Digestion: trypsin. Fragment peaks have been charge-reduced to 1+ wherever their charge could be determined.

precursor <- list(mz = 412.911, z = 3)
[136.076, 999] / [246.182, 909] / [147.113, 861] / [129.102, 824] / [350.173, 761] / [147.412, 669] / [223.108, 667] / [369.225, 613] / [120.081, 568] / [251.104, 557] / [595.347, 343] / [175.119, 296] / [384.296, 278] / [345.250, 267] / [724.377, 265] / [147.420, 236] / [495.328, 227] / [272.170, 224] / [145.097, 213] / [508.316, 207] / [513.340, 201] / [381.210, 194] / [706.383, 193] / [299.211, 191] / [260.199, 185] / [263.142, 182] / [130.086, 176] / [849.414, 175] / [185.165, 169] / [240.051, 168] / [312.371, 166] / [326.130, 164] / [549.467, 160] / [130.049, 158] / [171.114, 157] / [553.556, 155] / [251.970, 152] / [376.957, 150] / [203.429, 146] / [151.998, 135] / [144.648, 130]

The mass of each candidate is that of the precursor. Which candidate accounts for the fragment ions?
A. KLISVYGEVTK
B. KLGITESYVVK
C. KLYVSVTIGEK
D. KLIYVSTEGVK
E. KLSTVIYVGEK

B
The b and y ion matches total 1 for A, 7 for B, 1 for C, 2 for D and 1 for E.

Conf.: 99%
Marked peaks: y1-H2O+ 129.102, y1-NH3+ 130.086, Y immonium 136.076, y1+ 147.113, y2+ 246.182, b3+ 299.211, y3+ 345.250, internal SYV 350.173, b5-H2O+ 495.328, y4+ 508.316, b5+ 513.340, y5+ 595.347, y6-H2O+ 706.383